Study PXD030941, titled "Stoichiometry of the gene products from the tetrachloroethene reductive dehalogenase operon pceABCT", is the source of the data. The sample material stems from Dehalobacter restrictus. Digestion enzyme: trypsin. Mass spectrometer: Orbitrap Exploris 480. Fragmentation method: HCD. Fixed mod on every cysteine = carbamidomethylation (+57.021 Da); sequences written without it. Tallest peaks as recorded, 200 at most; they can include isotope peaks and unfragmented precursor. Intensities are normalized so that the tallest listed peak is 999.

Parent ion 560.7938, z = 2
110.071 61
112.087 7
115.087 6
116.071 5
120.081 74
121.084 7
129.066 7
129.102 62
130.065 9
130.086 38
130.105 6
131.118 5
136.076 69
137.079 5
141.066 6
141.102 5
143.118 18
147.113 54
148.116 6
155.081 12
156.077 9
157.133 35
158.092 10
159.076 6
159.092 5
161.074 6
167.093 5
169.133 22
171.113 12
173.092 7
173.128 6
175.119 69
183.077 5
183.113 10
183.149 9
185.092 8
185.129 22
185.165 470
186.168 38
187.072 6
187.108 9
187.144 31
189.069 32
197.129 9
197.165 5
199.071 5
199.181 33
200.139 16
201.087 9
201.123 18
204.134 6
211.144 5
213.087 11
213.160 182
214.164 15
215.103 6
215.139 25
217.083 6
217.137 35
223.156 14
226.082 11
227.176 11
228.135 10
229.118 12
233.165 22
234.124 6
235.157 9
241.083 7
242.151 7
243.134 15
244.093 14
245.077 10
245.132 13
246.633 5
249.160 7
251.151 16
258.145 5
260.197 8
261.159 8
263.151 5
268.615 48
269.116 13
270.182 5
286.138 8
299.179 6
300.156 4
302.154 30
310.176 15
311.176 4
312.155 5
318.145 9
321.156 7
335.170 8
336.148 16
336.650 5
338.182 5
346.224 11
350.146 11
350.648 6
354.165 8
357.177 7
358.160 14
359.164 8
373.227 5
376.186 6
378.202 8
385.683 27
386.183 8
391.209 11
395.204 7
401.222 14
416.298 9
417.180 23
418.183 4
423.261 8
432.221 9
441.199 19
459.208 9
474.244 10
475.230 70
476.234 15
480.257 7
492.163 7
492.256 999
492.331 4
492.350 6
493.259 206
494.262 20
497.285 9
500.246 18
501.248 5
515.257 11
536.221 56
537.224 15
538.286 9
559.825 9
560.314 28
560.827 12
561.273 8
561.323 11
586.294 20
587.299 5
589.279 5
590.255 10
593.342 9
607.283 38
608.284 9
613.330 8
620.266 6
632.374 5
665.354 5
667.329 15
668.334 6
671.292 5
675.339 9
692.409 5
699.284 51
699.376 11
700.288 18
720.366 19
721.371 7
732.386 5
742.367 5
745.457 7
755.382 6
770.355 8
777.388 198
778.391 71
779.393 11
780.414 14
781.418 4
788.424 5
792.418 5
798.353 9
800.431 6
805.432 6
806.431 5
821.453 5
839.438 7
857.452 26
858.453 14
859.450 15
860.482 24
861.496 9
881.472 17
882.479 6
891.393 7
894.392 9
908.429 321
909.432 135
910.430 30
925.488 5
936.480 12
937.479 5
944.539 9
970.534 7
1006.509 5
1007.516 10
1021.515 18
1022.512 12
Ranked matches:
- VIMGLDPGYR: 0.99
Modifications: none; Molecular formula: C50H81N13O14S; Monoisotopic mass: 1119.5747 Da; Mass error: -1.4 ppm; Explained intensity: 65%; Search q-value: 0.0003; Source protein: S1 RNA-binding domain-containing protein (GQ588_12010, A0A857DJ43); Location: 312-321; Protein's organism: Dehalobacter restrictus; Neutral mass: 1119.573 Da; Order taken from the database: none
Fragment matches:
- 112.087: imm(R-NH3)
- 136.076: imm(Y)
- 137.079: imm(Y) 13C
- 143.118: internal GL-CO
- 155.081: internal PG
- 158.092: y1-NH3
- 161.074: internal MG-CO
- 171.113: internal GL
- 175.119: y1
- 185.092: internal DP-CO
- 185.165: a2
- 186.168: a2 13C
- 189.069: internal MG
- 201.123: internal LD-CO
- 213.087: internal DP
- 213.160: b2
- 214.164: b2 13C
- 217.137: internal IM-CO
- 229.118: internal LD
- 245.132: internal IM
- 286.138: internal GLD
- 302.154: internal IMG
- 318.145: internal PGY
- 321.156: y2-NH3
- 338.182: y2
- 373.227: a4
- 395.204: y3
- 401.222: b4
- 417.180: internal MGLD
- 418.183: internal MGLD 13C
- 474.244: y4-H2O
- 475.230: y4-NH3
- 476.234: y4-NH3 13C
- 492.256: y4
- 493.259: y4 13C
- 494.262: y4 13C2
- 590.255: y5-NH3
- 607.283: y5
- 608.284: y5 13C
- 720.366: y6
- 721.371: y6 13C
- 777.388: y7
- 778.391: y7 13C
- 779.393: y7 13C2
- 908.429: y8
- 909.432: y8 13C
- 910.430: y8 13C2
- 1021.515: y9
- 1022.512: y9 13C